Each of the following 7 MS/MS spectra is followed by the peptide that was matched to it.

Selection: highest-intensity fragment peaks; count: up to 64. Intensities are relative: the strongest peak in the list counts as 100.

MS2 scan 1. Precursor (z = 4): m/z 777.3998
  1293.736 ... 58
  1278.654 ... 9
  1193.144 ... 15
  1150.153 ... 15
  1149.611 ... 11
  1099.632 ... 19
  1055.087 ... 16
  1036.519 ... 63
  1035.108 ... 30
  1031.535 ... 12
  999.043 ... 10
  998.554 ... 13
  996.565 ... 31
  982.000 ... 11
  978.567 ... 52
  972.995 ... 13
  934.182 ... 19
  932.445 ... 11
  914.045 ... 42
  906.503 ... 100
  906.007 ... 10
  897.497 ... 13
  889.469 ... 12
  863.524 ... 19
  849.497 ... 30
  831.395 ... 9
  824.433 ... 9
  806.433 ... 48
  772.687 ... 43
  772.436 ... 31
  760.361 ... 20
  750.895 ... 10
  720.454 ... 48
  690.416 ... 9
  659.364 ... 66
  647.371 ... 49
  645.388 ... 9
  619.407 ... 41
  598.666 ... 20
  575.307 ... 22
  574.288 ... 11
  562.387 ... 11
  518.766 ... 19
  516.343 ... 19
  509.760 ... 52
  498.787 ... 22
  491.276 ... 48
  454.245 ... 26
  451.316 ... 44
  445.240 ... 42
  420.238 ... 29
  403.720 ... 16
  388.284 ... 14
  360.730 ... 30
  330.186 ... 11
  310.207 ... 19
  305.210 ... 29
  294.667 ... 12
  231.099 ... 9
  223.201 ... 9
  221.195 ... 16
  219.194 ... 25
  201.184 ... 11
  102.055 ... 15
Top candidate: [iTRAQ8plex]-M[Oxidation]TEGEK[iTRAQ8plex]EAFLDSVLTAGNTPESR
Chance of being right: 0.90
Alternative assignments: n/a
Residues the ladder does not order: M1-A8, L10-S12, G17-R23
Marked peaks:
  1293.736 ... 58 = unknown
  1278.654 ... 9 = unknown
  1193.144 ... 15 = unknown
  1150.153 ... 15 = unknown
  1149.611 ... 11 = unknown
  1099.632 ... 19 = unknown
  1055.087 ... 16 = unknown
  1036.519 ... 63 = unknown
  1035.108 ... 30 = unknown
  1031.535 ... 12 = b13^2
  999.043 ... 10 = unknown
  998.554 ... 13 = unknown
  996.565 ... 31 = unknown
  982.000 ... 11 = b12^2
  978.567 ... 52 = unknown
  972.995 ... 13 = b12-H2O^2
  934.182 ... 19 = unknown
  932.445 ... 11 = y9
  914.045 ... 42 = unknown
  906.503 ... 100 = unknown
  906.007 ... 10 = unknown
  897.497 ... 13 = unknown
  889.469 ... 12 = unknown
  863.524 ... 19 = unknown
  849.497 ... 30 = unknown
  831.395 ... 9 = y8
  824.433 ... 9 = b9^2
  806.433 ... 48 = unknown
  772.687 ... 43 = unknown
  772.436 ... 31 = unknown
  760.361 ... 20 = y7
  750.895 ... 10 = b8^2
  720.454 ... 48 = unknown
  690.416 ... 9 = unknown
  659.364 ... 66 = unknown
  647.371 ... 49 = unknown
  645.388 ... 9 = unknown
  619.407 ... 41 = unknown
  598.666 ... 20 = unknown
  575.307 ... 22 = unknown
  574.288 ... 11 = unknown
  562.387 ... 11 = unknown
  518.766 ... 19 = unknown
  516.343 ... 19 = unknown
  509.760 ... 52 = unknown
  498.787 ... 22 = unknown
  491.276 ... 48 = unknown
  454.245 ... 26 = unknown
  451.316 ... 44 = unknown
  445.240 ... 42 = unknown
  420.238 ... 29 = unknown
  403.720 ... 16 = unknown
  388.284 ... 14 = unknown
  360.730 ... 30 = unknown
  330.186 ... 11 = unknown
  310.207 ... 19 = unknown
  305.210 ... 29 = whole tag
  294.667 ... 12 = unknown
  231.099 ... 9 = unknown
  223.201 ... 9 = unknown
  221.195 ... 16 = unknown
  219.194 ... 25 = unknown
  201.184 ... 11 = unknown
  102.055 ... 15 = imm E

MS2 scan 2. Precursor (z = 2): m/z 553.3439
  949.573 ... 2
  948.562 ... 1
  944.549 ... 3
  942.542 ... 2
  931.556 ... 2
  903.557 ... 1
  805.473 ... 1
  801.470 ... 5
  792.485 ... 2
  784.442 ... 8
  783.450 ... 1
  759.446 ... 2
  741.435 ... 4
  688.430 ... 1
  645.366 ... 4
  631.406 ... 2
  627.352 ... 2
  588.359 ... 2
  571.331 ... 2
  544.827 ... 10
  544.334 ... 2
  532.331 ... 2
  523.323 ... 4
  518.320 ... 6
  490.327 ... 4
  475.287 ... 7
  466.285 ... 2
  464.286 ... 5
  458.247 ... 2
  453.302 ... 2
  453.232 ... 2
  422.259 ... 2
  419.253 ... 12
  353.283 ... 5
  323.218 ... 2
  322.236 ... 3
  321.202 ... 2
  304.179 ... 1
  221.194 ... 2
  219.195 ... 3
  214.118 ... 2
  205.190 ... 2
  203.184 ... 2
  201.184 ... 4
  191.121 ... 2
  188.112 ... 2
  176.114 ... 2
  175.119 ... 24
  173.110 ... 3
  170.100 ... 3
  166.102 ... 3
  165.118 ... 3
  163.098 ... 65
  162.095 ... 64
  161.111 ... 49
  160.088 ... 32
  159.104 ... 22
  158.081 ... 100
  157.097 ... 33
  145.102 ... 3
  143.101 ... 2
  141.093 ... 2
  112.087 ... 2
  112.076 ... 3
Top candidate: [iTRAQ8plex]-NVIGSRR
Chance of being right: 0.90
Alternative assignments: n/a
Residues the ladder does not order: S5-R6
Marked peaks:
  949.573 ... 2 = unknown
  948.562 ... 1 = unknown
  944.549 ... 3 = unknown
  942.542 ... 2 = unknown
  931.556 ... 2 = b6
  903.557 ... 1 = unknown
  805.473 ... 1 = unknown
  801.470 ... 5 = unknown
  792.485 ... 2 = unknown
  784.442 ... 8 = unknown
  783.450 ... 1 = unknown
  759.446 ... 2 = unknown
  741.435 ... 4 = unknown
  688.430 ... 1 = b4
  645.366 ... 4 = unknown
  631.406 ... 2 = b3
  627.352 ... 2 = unknown
  588.359 ... 2 = y5
  571.331 ... 2 = y5-NH3
  544.827 ... 10 = p-NH3^2
  544.334 ... 2 = p-H2O^2
  532.331 ... 2 = unknown
  523.323 ... 4 = unknown
  518.320 ... 6 = b2
  490.327 ... 4 = a2
  475.287 ... 7 = unknown
  466.285 ... 2 = b6^2
  464.286 ... 5 = unknown
  458.247 ... 2 = y4-NH3
  453.302 ... 2 = unknown
  453.232 ... 2 = unknown
  422.259 ... 2 = unknown
  419.253 ... 12 = b1
  353.283 ... 5 = unknown
  323.218 ... 2 = unknown
  322.236 ... 3 = unknown
  321.202 ... 2 = unknown
  304.179 ... 1 = unknown
  221.194 ... 2 = unknown
  219.195 ... 3 = unknown
  214.118 ... 2 = unknown
  205.190 ... 2 = unknown
  203.184 ... 2 = unknown
  201.184 ... 4 = unknown
  191.121 ... 2 = unknown
  188.112 ... 2 = unknown
  176.114 ... 2 = unknown
  175.119 ... 24 = y1
  173.110 ... 3 = unknown
  170.100 ... 3 = unknown
  166.102 ... 3 = unknown
  165.118 ... 3 = unknown
  163.098 ... 65 = unknown
  162.095 ... 64 = unknown
  161.111 ... 49 = unknown
  160.088 ... 32 = unknown
  159.104 ... 22 = unknown
  158.081 ... 100 = unknown
  157.097 ... 33 = unknown
  145.102 ... 3 = unknown
  143.101 ... 2 = unknown
  141.093 ... 2 = unknown
  112.087 ... 2 = imm R-NH3
  112.076 ... 3 = unknown

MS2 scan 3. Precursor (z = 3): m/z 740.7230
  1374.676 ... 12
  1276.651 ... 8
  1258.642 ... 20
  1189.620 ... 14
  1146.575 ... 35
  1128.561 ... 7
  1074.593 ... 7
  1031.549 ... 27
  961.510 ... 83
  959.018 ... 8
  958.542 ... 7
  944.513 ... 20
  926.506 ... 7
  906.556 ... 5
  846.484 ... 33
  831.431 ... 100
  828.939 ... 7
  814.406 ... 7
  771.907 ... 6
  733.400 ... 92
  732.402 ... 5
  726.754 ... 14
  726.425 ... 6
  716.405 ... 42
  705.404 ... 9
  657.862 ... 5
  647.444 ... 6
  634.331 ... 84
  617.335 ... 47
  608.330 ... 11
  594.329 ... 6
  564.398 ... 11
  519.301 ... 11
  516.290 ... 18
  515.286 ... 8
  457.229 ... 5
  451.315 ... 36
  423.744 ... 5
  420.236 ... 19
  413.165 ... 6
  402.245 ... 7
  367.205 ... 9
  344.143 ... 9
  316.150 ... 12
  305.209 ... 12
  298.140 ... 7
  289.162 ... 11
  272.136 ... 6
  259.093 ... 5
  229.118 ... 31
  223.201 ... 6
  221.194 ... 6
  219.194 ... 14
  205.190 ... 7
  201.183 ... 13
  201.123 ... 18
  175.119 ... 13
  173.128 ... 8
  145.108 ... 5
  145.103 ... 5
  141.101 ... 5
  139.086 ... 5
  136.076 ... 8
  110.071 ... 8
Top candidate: [iTRAQ8plex]-DVDVIDLDSIDVTNLNR
Chance of being right: 0.99
Alternative assignments: n/a
Residues the ladder does not order: none
Marked peaks:
  1374.676 ... 12 = y12
  1276.651 ... 8 = b9
  1258.642 ... 20 = b9-H2O
  1189.620 ... 14 = b8
  1146.575 ... 35 = y10
  1128.561 ... 7 = y10-H2O
  1074.593 ... 7 = b7
  1031.549 ... 27 = y9
  961.510 ... 83 = b6
  959.018 ... 8 = unknown
  958.542 ... 7 = unknown
  944.513 ... 20 = y8
  926.506 ... 7 = y8-H2O
  906.556 ... 5 = unknown
  846.484 ... 33 = b5
  831.431 ... 100 = y7
  828.939 ... 7 = unknown
  814.406 ... 7 = y7-NH3
  771.907 ... 6 = unknown
  733.400 ... 92 = b4
  732.402 ... 5 = unknown
  726.754 ... 14 = unknown
  726.425 ... 6 = unknown
  716.405 ... 42 = y6
  705.404 ... 9 = a4
  657.862 ... 5 = unknown
  647.444 ... 6 = unknown
  634.331 ... 84 = b3
  617.335 ... 47 = y5
  608.330 ... 11 = unknown
  594.329 ... 6 = unknown
  564.398 ... 11 = unknown
  519.301 ... 11 = b2
  516.290 ... 18 = y4
  515.286 ... 8 = unknown
  457.229 ... 5 = internal IDLD
  451.315 ... 36 = unknown
  423.744 ... 5 = unknown
  420.236 ... 19 = b1
  413.165 ... 6 = unknown
  402.245 ... 7 = y3
  367.205 ... 9 = unknown
  344.143 ... 9 = internal DLD
  316.150 ... 12 = internal LDS
  305.209 ... 12 = whole tag
  298.140 ... 7 = internal LDS-H2O
  289.162 ... 11 = y2
  272.136 ... 6 = y2-NH3
  259.093 ... 5 = unknown
  229.118 ... 31 = internal ID
  223.201 ... 6 = unknown
  221.194 ... 6 = unknown
  219.194 ... 14 = unknown
  205.190 ... 7 = unknown
  201.183 ... 13 = unknown
  201.123 ... 18 = internal SI
  175.119 ... 13 = y1
  173.128 ... 8 = internal SI-CO
  145.108 ... 5 = unknown
  145.103 ... 5 = unknown
  141.101 ... 5 = unknown
  139.086 ... 5 = unknown
  136.076 ... 8 = unknown
  110.071 ... 8 = unknown

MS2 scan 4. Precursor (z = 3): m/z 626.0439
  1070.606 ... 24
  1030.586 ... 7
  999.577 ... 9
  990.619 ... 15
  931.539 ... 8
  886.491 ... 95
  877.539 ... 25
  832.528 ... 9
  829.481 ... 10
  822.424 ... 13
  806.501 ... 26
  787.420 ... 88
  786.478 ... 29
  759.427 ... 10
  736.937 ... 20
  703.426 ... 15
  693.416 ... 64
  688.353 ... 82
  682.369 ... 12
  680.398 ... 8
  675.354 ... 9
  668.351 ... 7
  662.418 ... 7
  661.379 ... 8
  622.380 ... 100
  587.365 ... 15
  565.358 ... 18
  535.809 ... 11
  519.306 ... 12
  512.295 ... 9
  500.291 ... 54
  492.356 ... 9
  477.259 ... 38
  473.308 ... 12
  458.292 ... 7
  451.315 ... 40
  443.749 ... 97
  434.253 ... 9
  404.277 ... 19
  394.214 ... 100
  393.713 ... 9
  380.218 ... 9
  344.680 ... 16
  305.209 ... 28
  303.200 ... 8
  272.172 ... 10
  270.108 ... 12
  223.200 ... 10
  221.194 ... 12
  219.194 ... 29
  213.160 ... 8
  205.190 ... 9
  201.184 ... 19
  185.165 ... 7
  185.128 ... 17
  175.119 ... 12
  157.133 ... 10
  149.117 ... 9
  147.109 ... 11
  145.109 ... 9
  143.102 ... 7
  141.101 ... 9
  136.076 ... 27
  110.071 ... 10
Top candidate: [iTRAQ8plex]-GDPNVVIALAGNK[iTRAQ8plex]
Chance of being right: 0.99
Alternative assignments: n/a
Residues the ladder does not order: G1-D2, P3-N4
Marked peaks:
  1070.606 ... 24 = b8
  1030.586 ... 7 = unknown
  999.577 ... 9 = b7
  990.619 ... 15 = y7
  931.539 ... 8 = unknown
  886.491 ... 95 = b6
  877.539 ... 25 = y6
  832.528 ... 9 = unknown
  829.481 ... 10 = unknown
  822.424 ... 13 = unknown
  806.501 ... 26 = y5
  787.420 ... 88 = b5
  786.478 ... 29 = unknown
  759.427 ... 10 = a5
  736.937 ... 20 = unknown
  703.426 ... 15 = unknown
  693.416 ... 64 = y4
  688.353 ... 82 = b4
  682.369 ... 12 = unknown
  680.398 ... 8 = unknown
  675.354 ... 9 = unknown
  668.351 ... 7 = unknown
  662.418 ... 7 = unknown
  661.379 ... 8 = unknown
  622.380 ... 100 = y3
  587.365 ... 15 = unknown
  565.358 ... 18 = y2
  535.809 ... 11 = unknown
  519.306 ... 12 = unknown
  512.295 ... 9 = unknown
  500.291 ... 54 = unknown
  492.356 ... 9 = unknown
  477.259 ... 38 = b2
  473.308 ... 12 = unknown
  458.292 ... 7 = unknown
  451.315 ... 40 = y1
  443.749 ... 97 = unknown
  434.253 ... 9 = unknown
  404.277 ... 19 = unknown
  394.214 ... 100 = unknown
  393.713 ... 9 = unknown
  380.218 ... 9 = unknown
  344.680 ... 16 = unknown
  305.209 ... 28 = whole tag
  303.200 ... 8 = unknown
  272.172 ... 10 = unknown
  270.108 ... 12 = unknown
  223.200 ... 10 = unknown
  221.194 ... 12 = unknown
  219.194 ... 29 = unknown
  213.160 ... 8 = internal VI
  205.190 ... 9 = unknown
  201.184 ... 19 = unknown
  185.165 ... 7 = internal VI-CO
  185.128 ... 17 = internal IA
  175.119 ... 12 = unknown
  157.133 ... 10 = internal IA-CO
  149.117 ... 9 = unknown
  147.109 ... 11 = unknown
  145.109 ... 9 = unknown
  143.102 ... 7 = unknown
  141.101 ... 9 = unknown
  136.076 ... 27 = unknown
  110.071 ... 10 = unknown

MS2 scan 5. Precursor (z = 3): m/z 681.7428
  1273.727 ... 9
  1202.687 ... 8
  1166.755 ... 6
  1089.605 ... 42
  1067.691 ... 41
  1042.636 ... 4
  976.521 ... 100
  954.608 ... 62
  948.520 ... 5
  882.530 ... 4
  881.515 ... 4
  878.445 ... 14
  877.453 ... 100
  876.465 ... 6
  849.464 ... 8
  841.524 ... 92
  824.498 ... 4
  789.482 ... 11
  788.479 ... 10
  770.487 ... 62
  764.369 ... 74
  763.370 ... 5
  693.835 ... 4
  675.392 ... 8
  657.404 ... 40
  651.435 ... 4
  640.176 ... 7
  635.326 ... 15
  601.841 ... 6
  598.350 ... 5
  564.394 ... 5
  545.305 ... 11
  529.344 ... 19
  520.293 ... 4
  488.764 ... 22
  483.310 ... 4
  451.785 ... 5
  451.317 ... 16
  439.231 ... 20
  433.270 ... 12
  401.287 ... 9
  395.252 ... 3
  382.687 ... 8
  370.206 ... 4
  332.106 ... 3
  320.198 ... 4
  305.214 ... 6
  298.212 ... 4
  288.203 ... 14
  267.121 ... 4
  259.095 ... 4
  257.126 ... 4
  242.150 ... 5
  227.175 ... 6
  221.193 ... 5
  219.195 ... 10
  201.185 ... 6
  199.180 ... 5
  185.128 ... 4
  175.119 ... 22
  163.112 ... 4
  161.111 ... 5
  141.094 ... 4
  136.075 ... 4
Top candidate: [iTRAQ8plex]-QSDELVLLAIQQLLR
Chance of being right: 0.99
Alternative assignments: n/a
Residues the ladder does not order: S2-D3
Marked peaks:
  1273.727 ... 9 = b9
  1202.687 ... 8 = b8
  1166.755 ... 6 = y10
  1089.605 ... 42 = b7
  1067.691 ... 41 = y9
  1042.636 ... 4 = unknown
  976.521 ... 100 = b6
  954.608 ... 62 = y8
  948.520 ... 5 = unknown
  882.530 ... 4 = unknown
  881.515 ... 4 = unknown
  878.445 ... 14 = unknown
  877.453 ... 100 = b5
  876.465 ... 6 = unknown
  849.464 ... 8 = a5
  841.524 ... 92 = y7
  824.498 ... 4 = y7-NH3
  789.482 ... 11 = unknown
  788.479 ... 10 = unknown
  770.487 ... 62 = y6
  764.369 ... 74 = b4
  763.370 ... 5 = unknown
  693.835 ... 4 = unknown
  675.392 ... 8 = unknown
  657.404 ... 40 = y5
  651.435 ... 4 = unknown
  640.176 ... 7 = unknown
  635.326 ... 15 = b3
  601.841 ... 6 = unknown
  598.350 ... 5 = unknown
  564.394 ... 5 = unknown
  545.305 ... 11 = unknown
  529.344 ... 19 = y4
  520.293 ... 4 = unknown
  488.764 ... 22 = unknown
  483.310 ... 4 = unknown
  451.785 ... 5 = unknown
  451.317 ... 16 = unknown
  439.231 ... 20 = unknown
  433.270 ... 12 = b1
  401.287 ... 9 = y3
  395.252 ... 3 = unknown
  382.687 ... 8 = unknown
  370.206 ... 4 = internal IQQ
  332.106 ... 3 = internal SDE
  320.198 ... 4 = unknown
  305.214 ... 6 = whole tag
  298.212 ... 4 = internal LLA
  288.203 ... 14 = y2
  267.121 ... 4 = unknown
  259.095 ... 4 = unknown
  257.126 ... 4 = internal QQ
  242.150 ... 5 = internal IQ
  227.175 ... 6 = internal LL
  221.193 ... 5 = unknown
  219.195 ... 10 = unknown
  201.185 ... 6 = unknown
  199.180 ... 5 = internal LL-CO
  185.128 ... 4 = internal LA
  175.119 ... 22 = y1
  163.112 ... 4 = unknown
  161.111 ... 5 = unknown
  141.094 ... 4 = unknown
  136.075 ... 4 = unknown

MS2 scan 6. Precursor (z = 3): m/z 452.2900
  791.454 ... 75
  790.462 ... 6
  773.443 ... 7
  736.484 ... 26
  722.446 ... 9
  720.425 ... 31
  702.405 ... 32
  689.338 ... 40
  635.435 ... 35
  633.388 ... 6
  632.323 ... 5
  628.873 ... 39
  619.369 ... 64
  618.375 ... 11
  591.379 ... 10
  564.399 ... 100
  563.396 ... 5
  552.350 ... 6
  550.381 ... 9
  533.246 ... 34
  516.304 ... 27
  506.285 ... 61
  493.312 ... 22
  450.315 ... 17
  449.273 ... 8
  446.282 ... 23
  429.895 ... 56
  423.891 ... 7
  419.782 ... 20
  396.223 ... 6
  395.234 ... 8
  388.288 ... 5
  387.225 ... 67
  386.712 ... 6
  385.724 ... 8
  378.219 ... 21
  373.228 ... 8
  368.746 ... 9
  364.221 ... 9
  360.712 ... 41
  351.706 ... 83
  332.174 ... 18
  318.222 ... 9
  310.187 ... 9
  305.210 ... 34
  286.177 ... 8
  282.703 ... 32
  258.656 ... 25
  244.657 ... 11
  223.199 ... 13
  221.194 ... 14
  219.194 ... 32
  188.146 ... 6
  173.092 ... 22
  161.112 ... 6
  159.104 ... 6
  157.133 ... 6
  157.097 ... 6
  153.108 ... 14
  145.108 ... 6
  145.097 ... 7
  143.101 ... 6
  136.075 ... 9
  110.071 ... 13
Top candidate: [iTRAQ8plex]-GSGITALK[iTRAQ8plex]
Chance of being right: 0.99
Alternative assignments: n/a
Residues the ladder does not order: G1-G3, L7-K8
Marked peaks:
  791.454 ... 75 = b6
  790.462 ... 6 = unknown
  773.443 ... 7 = b6-H2O
  736.484 ... 26 = y4
  722.446 ... 9 = unknown
  720.425 ... 31 = unknown
  702.405 ... 32 = b5-H2O
  689.338 ... 40 = unknown
  635.435 ... 35 = y3
  633.388 ... 6 = unknown
  632.323 ... 5 = unknown
  628.873 ... 39 = unknown
  619.369 ... 64 = b4
  618.375 ... 11 = unknown
  591.379 ... 10 = unknown
  564.399 ... 100 = y2
  563.396 ... 5 = unknown
  552.350 ... 6 = unknown
  550.381 ... 9 = unknown
  533.246 ... 34 = unknown
  516.304 ... 27 = unknown
  506.285 ... 61 = b3
  493.312 ... 22 = unknown
  450.315 ... 17 = unknown
  449.273 ... 8 = unknown
  446.282 ... 23 = p-H2O^3
  429.895 ... 56 = unknown
  423.891 ... 7 = unknown
  419.782 ... 20 = unknown
  396.223 ... 6 = unknown
  395.234 ... 8 = unknown
  388.288 ... 5 = unknown
  387.225 ... 67 = unknown
  386.712 ... 6 = unknown
  385.724 ... 8 = unknown
  378.219 ... 21 = unknown
  373.228 ... 8 = unknown
  368.746 ... 9 = y4^2
  364.221 ... 9 = unknown
  360.712 ... 41 = unknown
  351.706 ... 83 = unknown
  332.174 ... 18 = unknown
  318.222 ... 9 = y3^2
  310.187 ... 9 = unknown
  305.210 ... 34 = whole tag
  286.177 ... 8 = internal ITA
  282.703 ... 32 = y2^2
  258.656 ... 25 = unknown
  244.657 ... 11 = unknown
  223.199 ... 13 = unknown
  221.194 ... 14 = unknown
  219.194 ... 32 = unknown
  188.146 ... 6 = unknown
  173.092 ... 22 = unknown
  161.112 ... 6 = unknown
  159.104 ... 6 = unknown
  157.133 ... 6 = unknown
  157.097 ... 6 = unknown
  153.108 ... 14 = unknown
  145.108 ... 6 = unknown
  145.097 ... 7 = unknown
  143.101 ... 6 = unknown
  136.075 ... 9 = unknown
  110.071 ... 13 = unknown

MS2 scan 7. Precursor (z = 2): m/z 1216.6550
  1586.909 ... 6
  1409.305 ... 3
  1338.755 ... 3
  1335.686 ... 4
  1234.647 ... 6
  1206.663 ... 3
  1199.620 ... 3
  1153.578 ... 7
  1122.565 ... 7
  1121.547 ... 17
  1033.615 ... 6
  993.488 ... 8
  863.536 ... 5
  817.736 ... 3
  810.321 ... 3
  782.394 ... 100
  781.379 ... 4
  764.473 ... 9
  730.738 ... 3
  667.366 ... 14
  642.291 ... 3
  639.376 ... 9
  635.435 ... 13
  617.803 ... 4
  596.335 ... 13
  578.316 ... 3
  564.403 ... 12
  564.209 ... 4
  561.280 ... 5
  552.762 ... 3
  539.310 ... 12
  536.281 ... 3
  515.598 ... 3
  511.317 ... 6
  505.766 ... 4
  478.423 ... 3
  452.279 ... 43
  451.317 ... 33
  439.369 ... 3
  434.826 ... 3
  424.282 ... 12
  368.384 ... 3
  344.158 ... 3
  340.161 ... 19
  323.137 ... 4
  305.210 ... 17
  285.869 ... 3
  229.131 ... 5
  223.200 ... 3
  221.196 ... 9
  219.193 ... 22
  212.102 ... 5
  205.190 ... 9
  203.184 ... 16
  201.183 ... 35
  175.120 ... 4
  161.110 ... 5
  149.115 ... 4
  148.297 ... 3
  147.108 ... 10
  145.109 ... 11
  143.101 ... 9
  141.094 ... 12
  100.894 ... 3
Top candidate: [iTRAQ8plex]-FSGADPNQLTSM[Oxidation]VEALK[iTRAQ8plex]
Chance of being right: 0.99
Alternative assignments: n/a
Residues the ladder does not order: P6-N7, S11-M12
Marked peaks:
  1586.909 ... 6 = unknown
  1409.305 ... 3 = unknown
  1338.755 ... 3 = unknown
  1335.686 ... 4 = b10
  1234.647 ... 6 = b9
  1206.663 ... 3 = unknown
  1199.620 ... 3 = unknown
  1153.578 ... 7 = unknown
  1122.565 ... 7 = unknown
  1121.547 ... 17 = b8
  1033.615 ... 6 = y7-CH4SO
  993.488 ... 8 = b7
  863.536 ... 5 = y5
  817.736 ... 3 = unknown
  810.321 ... 3 = unknown
  782.394 ... 100 = b5
  781.379 ... 4 = unknown
  764.473 ... 9 = y4
  730.738 ... 3 = unknown
  667.366 ... 14 = b4
  642.291 ... 3 = unknown
  639.376 ... 9 = a4
  635.435 ... 13 = y3
  617.803 ... 4 = unknown
  596.335 ... 13 = b3
  578.316 ... 3 = b3-H2O
  564.403 ... 12 = y2
  564.209 ... 4 = unknown
  561.280 ... 5 = unknown
  552.762 ... 3 = unknown
  539.310 ... 12 = b2
  536.281 ... 3 = unknown
  515.598 ... 3 = unknown
  511.317 ... 6 = a2
  505.766 ... 4 = unknown
  478.423 ... 3 = unknown
  452.279 ... 43 = b1
  451.317 ... 33 = y1
  439.369 ... 3 = unknown
  434.826 ... 3 = unknown
  424.282 ... 12 = a1
  368.384 ... 3 = unknown
  344.158 ... 3 = unknown
  340.161 ... 19 = internal PNQ
  323.137 ... 4 = unknown
  305.210 ... 17 = whole tag
  285.869 ... 3 = unknown
  229.131 ... 5 = unknown
  223.200 ... 3 = unknown
  221.196 ... 9 = unknown
  219.193 ... 22 = unknown
  212.102 ... 5 = internal PN
  205.190 ... 9 = unknown
  203.184 ... 16 = unknown
  201.183 ... 35 = unknown
  175.120 ... 4 = unknown
  161.110 ... 5 = unknown
  149.115 ... 4 = unknown
  148.297 ... 3 = unknown
  147.108 ... 10 = unknown
  145.109 ... 11 = unknown
  143.101 ... 9 = unknown
  141.094 ... 12 = unknown
  100.894 ... 3 = unknown

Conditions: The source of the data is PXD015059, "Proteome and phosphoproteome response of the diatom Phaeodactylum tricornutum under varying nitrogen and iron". The sample is from Phaeodactylum tricornutum. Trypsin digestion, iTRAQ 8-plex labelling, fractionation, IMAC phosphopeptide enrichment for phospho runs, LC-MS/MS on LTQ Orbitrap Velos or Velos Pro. Protease used: trypsin. These spectra were measured on LTQ Orbitrap Velos.